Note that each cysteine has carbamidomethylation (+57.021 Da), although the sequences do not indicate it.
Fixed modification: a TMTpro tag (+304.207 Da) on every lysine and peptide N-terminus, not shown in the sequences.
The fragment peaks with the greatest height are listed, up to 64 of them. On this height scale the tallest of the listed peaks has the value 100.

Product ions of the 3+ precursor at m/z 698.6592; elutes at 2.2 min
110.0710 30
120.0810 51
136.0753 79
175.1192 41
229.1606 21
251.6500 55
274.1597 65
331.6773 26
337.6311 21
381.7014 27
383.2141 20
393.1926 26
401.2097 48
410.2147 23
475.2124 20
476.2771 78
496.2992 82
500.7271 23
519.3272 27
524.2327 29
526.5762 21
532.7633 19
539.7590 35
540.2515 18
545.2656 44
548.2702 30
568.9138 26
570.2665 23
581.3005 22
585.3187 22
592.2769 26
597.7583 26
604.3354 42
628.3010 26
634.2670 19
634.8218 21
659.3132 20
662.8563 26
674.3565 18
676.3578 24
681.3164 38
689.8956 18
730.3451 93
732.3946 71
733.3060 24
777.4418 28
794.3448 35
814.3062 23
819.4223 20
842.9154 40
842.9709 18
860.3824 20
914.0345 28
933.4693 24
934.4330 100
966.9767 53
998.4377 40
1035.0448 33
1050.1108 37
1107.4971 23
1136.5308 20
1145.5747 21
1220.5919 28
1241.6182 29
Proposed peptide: GNAGQSNYGFANSAM[Oxidation]ER
Confidence in the match: firm
Modifications: oxidation on M15; Formula: C80[13C]7H133N25[15N]2O31S; Monoisotopic mass: 2092.9557 Da; Mass error: +0.0 ppm; Matched intensity: 35%; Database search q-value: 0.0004; Organism: Homo sapiens
Assigned peaks:
120.0810,F immonium
136.0753,Y immonium
175.1192,y1
476.2771,b2
545.2656,y5-CH4SO
604.3354,b4
659.3132,y6-CH4SO
730.3451,y7-CH4SO
732.3946,b5
794.3448,y7
819.4223,b6
933.4693,b7
934.4330,y9-CH4SO
998.4377,y9
1136.5308,b9-NH3

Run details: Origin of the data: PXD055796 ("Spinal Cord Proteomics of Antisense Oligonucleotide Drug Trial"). This sample is of Homo sapiens origin. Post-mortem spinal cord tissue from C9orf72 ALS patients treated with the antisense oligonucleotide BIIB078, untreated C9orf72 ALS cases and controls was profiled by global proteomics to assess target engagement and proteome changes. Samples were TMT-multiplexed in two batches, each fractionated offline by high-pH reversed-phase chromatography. Recorded for this sample: run type: fraction series; material: spinal cord tissue; extract: high-pH reversed-phase peptide fraction; fraction: 57. Proteins were digested with trypsin. Setup: Orbitrap Astral, HCD.